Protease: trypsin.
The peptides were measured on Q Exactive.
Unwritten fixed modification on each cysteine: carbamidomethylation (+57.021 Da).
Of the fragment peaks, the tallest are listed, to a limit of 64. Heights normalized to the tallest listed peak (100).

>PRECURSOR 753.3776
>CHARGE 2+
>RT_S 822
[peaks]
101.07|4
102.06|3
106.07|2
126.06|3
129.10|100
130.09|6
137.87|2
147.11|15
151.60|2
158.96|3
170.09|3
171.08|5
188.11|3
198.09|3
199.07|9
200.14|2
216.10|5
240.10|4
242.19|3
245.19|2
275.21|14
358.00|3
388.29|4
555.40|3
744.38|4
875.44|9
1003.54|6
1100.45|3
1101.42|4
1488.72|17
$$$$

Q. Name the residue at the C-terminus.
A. K, that is, lysine.

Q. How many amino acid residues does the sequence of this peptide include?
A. Residue count: 13.

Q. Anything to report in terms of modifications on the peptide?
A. No, none.

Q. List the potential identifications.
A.
* QSSEAKEQDDLKK 99%

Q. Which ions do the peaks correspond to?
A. y1 147.11, y2 275.21, y3 388.29, y7 875.44, y8 1003.54, b2 216.10, y1-H2O 129.10, y1-NH3 130.09, b2-H2O 198.09, b2-NH3 199.07, b10-H2O 1100.45, b10-NH3 1101.42, a1 101.07, a2 188.11, precursor-H2O^2+ 744.38, immonium E 102.06

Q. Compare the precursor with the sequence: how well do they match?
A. +2.5 ppm, based on a calculated m/z of 753.3757.

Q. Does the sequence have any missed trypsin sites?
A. 2 left uncut: after K6 and K12.